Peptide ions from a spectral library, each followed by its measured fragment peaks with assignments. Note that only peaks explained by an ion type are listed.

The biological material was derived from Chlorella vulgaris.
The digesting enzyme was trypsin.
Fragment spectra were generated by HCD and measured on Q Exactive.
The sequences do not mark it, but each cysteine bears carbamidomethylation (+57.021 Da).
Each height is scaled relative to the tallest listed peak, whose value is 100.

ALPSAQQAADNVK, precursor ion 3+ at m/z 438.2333
101.071 19 Imm-Q
129.102 16 y(1)-H2O
130.086 9 y(1)-NH3
147.113 22 y(1)
157.098 18 int. PS-CO
157.133 100 a(2)
159.077 6 int. SA
167.081 16 int. PS-H2O
185.092 25 int. PS
185.128 24 b(2)
200.103 6 int. AQ
214.119 5 int. NV
230.077 6 int. DN
238.118 19 int. PSA-H2O
246.180 9 y(2)
256.129 16 int. PSA
301.114 12 int. ADN
343.198 4 y(3)-NH3
360.224 13 y(3)
364.190 3 y(7)-H2O^2
372.149 4 int. AADN
384.187 26 int. PSAQ
475.250 24 y(4)
512.245 15 int. PSAQQ
546.288 41 y(5)
556.275 4 y(11)-NH3^2
564.786 7 y(11)^2
565.285 9 y(11)^2+i
617.325 27 y(6)
728.362 12 y(7)-NH3
745.383 8 y(7)
856.413 6 y(8)-NH3
873.443 2 y(8)
944.485 7 y(9)
1031.512 8 y(10)
Reliability: firm, 99%